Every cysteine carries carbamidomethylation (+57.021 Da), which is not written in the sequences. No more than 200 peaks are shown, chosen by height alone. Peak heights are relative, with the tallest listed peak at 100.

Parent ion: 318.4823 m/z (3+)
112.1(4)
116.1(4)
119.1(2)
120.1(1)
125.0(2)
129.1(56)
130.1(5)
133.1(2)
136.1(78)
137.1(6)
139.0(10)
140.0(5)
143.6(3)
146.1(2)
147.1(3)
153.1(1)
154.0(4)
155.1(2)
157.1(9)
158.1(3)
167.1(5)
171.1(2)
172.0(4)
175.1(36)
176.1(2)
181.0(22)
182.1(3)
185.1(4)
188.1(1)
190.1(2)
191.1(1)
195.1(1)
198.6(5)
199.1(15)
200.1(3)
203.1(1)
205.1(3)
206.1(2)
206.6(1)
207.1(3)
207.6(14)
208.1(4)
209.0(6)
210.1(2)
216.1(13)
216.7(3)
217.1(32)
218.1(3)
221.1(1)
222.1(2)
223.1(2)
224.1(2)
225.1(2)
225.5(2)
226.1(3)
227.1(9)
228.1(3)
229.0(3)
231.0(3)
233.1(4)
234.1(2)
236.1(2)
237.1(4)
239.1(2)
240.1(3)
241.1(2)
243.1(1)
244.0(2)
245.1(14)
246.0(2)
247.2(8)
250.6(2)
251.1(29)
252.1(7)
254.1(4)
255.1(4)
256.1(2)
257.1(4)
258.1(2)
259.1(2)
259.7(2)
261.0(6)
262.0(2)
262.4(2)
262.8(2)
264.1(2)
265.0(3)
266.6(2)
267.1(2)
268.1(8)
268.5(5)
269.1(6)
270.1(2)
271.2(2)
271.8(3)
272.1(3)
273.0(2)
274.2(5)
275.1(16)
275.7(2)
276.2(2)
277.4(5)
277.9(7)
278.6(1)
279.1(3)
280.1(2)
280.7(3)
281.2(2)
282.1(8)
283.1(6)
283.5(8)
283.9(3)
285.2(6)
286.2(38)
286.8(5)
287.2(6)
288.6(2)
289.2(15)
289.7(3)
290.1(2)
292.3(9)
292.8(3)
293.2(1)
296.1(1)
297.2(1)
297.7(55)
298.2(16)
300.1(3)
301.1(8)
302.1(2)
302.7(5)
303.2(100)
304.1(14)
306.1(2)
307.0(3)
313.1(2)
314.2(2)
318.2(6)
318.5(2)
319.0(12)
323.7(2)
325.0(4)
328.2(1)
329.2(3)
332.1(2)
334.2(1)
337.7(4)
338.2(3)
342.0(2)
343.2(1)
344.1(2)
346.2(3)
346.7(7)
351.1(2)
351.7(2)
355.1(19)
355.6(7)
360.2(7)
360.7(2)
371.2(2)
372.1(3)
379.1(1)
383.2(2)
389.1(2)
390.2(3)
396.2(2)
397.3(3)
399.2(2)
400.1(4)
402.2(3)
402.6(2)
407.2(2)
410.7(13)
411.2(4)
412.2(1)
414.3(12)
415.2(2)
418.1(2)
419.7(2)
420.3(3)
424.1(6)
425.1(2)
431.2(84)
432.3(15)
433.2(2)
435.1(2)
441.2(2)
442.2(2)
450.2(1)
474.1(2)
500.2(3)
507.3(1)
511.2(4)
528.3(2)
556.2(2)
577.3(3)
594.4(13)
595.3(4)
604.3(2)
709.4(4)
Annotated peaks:
303.2,y2
431.2,y3
136.1,Imm-Y
297.7,y4++
286.2,y2-NH3
175.1,y1
217.1,a2
355.1,y5++
199.1,y4+++
432.3,y3 iso1
245.1,b2
216.1,y3++
594.4,y4
410.7,y6-H2O++
414.3,y3-NH3
227.1,b2-H2O
157.1,y1-H2O
709.4,y5
595.3,y4 iso1
415.2,y3-NH3 iso1
Sequences that fit: {"DEDYKQR": "99%"}
Elemental formula: C39H60N12O16
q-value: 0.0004
Protein: Heterogeneous nuclear ribonucleoprotein U (HNRNPU, Q00839)
Position in protein: 610-616
Organism: Homo sapiens
Neutral mass: 952.425 Da

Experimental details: Sampled organism(s): Homo sapiens. The proteins had been digested by trypsin. Spectra were acquired by HCD fragmentation; the instrument was Orbitrap Fusion Lumos. Fragment tolerance: 0.5 m/z.